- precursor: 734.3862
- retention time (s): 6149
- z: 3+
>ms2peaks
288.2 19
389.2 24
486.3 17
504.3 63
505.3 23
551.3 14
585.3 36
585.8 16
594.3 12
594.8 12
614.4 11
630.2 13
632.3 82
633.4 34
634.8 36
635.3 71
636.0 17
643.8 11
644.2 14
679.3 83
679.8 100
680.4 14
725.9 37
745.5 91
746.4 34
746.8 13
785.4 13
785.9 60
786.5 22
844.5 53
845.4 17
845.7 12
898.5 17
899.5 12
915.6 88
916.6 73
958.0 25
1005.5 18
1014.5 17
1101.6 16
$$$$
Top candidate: FLQGPQTEAQSVAVIQDTLR - 0.90
Molecular formula: C96H157N27O32 | Calculated mass: 2200.1488 Da | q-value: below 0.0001 | Source protein: LOV domain-containing protein (AB1Y20_009768, A0AB34K2J2) | Organism: Prymnesium parvum
Fragment assignments: 288.2: y2 | 389.2: b3 or y3 | 486.3: y4-H2O | 504.3: y4 | 505.3: y4 isotope | 551.3: y10²⁺ | 585.3: b11-H2O²⁺ | 594.3: b11²⁺ | 614.4: y5-H2O | 632.3: y5 | 633.4: y5 isotope | 634.8: b12-H2O²⁺ | 644.2: b12²⁺ | 679.3: b13²⁺ | 745.5: y6 | 746.4: y6 isotope | 785.9: b15²⁺ | 844.5: y7 | 845.4: y7 isotope | 915.6: y8 | 1014.5: y9 | 1101.6: y10

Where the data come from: Sampled organism(s): Prymnesium parvum. The sample: strain: 12B1; material: lyophilized cell pellet; extract: tryptic peptides (urea/SDS lysate). The digesting enzyme was trypsin. Instrument: Orbitrap Fusion, CID. The fragment scans are low resolution (about ±0.5 m/z).